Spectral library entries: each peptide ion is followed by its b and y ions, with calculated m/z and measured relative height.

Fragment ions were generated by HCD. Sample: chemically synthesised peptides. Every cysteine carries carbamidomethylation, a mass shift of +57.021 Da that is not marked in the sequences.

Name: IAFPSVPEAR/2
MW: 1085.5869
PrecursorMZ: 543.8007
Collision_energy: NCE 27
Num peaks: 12
185.128 26 b2
246.156 4 y2
332.197 9 b3
378.206 62 y7 2+
451.740 50 y8 2+
472.251 23 y4
571.320 4 y5
615.350 1 b6
658.352 16 y6
755.405 100 y7
902.473 13 y8
973.510 8 y9

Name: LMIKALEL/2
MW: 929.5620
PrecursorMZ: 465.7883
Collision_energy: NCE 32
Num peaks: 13
132.102 100 y1
245.132 67 b2
261.145 11 y2
358.216 8 b3
374.229 4 y3
445.266 12 y4
486.311 8 b4
557.348 52 b5
573.361 61 y5
670.432 17 b6
686.445 92 y6
799.475 22 b7
817.485 30 y7

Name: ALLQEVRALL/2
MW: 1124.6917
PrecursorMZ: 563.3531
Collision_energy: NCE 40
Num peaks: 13
132.102 8 y1
185.128 54 b2
245.186 5 y2
298.213 5 b3
405.745 21 b7 2+
472.324 15 y4
571.393 54 y5
700.435 80 y6
810.483 21 b7
828.494 100 y7
881.520 9 b8
941.578 66 y8
1054.662 2 y9

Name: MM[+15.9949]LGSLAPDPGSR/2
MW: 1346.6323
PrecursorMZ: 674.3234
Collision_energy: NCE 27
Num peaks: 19
175.119 2 y1
279.083 53 b2
392.167 26 b3
416.225 100 y4
449.189 6 b4
531.252 1 y5
535.285 1 y11 2+
536.221 5 b5
608.803 7 y12 2+
628.305 64 y6
649.305 8 b6
699.342 49 y7
720.342 12 b7
812.426 22 y8
899.458 19 y9
932.422 4 b9
956.480 55 y10
1069.564 56 y11
1216.599 1 y12

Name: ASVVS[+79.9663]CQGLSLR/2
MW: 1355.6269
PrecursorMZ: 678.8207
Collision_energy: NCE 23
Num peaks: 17
159.076 5 b2
175.119 21 y1
258.145 28 b3
288.203 11 y2
357.213 35 b4
375.235 64 y3
488.319 10 y4
545.341 49 y5
550.252 43 y9 2+
599.786 48 y10 2+
643.302 15 y11 2+
673.399 20 y6
833.430 21 y7
982.406 10 b9
1000.428 100 y8
1099.497 38 y9
1198.565 5 y10

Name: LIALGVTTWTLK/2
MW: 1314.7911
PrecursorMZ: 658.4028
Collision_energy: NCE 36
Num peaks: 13
147.113 9 y1
227.175 100 b2
260.197 12 y2
298.213 61 b3
361.245 24 y3
547.324 23 y4
648.372 20 y5
749.419 35 y6
848.488 13 y7
905.509 72 y8
1018.593 24 y9
1089.630 51 y10
1202.714 2 y11

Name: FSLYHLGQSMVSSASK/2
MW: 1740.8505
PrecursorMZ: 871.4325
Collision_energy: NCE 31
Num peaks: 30
147.113 14 y1
234.145 31 y2
235.108 12 b2
305.182 15 y3
348.192 10 b3
392.214 14 y4
479.246 39 y5
511.255 2 b4
578.314 17 y6
616.309 57 y12 2+
648.314 43 b5
697.840 16 y13 2+
709.355 7 y7
754.382 10 y14 2+
761.398 38 b6
796.387 19 y8
797.898 8 y15 2+
818.420 8 b7
924.445 8 y9
946.478 15 b8
981.467 100 y10
1033.510 10 b9
1094.551 62 y11
1164.551 13 b10
1231.610 39 y12
1263.619 12 b11
1350.651 2 b12
1394.673 7 y13
1437.683 2 b13
1508.720 2 b14

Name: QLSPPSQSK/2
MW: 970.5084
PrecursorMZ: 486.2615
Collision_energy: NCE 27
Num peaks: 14
147.113 9 y1
225.121 9 y4 2+
234.145 8 y2
242.150 26 b2
273.648 3 y5 2+
322.174 100 y6 2+
329.182 16 b3
362.203 3 y3
365.690 25 y7 2+
449.235 5 y4
546.288 38 y5
643.341 78 y6
730.373 90 y7
843.457 3 y8

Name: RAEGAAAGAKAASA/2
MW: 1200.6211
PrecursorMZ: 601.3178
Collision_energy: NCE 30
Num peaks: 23
177.087 11 y2
228.146 3 b2
248.124 2 y3
319.161 3 y4
342.675 3 b8 2+
378.193 2 b9 2+
442.241 8 b10 2+
447.256 9 y5
477.759 100 b11 2+
485.247 2 b5
513.278 97 b12 2+
518.293 2 y6
556.284 9 b6
556.794 31 b13 2+
575.315 3 y7
627.321 15 b7
646.352 2 y8
684.342 14 b8
755.379 68 b9
883.474 19 b10
954.512 3 b11
974.490 2 y12
1025.549 2 b12

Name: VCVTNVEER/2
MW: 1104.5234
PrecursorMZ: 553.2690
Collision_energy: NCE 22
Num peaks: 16
175.119 3 y1
260.106 95 b2
304.162 7 y2
359.175 26 b3
423.719 2 y7 2+
433.204 16 y3
460.222 7 b4
503.735 52 y8 2+
532.273 8 y4
574.265 3 b5
646.315 17 y5
673.334 4 b6
747.363 67 y6
802.376 1 b7
846.432 100 y7
1006.462 8 y8

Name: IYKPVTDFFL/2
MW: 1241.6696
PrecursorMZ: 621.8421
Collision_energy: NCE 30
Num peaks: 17
132.102 34 y1
277.155 19 b2
279.170 80 y2
405.250 5 b3
409.226 11 b7 2+
426.239 2 y3
482.761 20 b8 2+
556.295 3 b9 2+
601.371 8 b5
642.313 2 y5
702.419 5 b6
817.445 40 b7
838.435 17 y7
964.514 100 b8
966.529 33 y8
1111.582 15 b9
1129.593 12 y9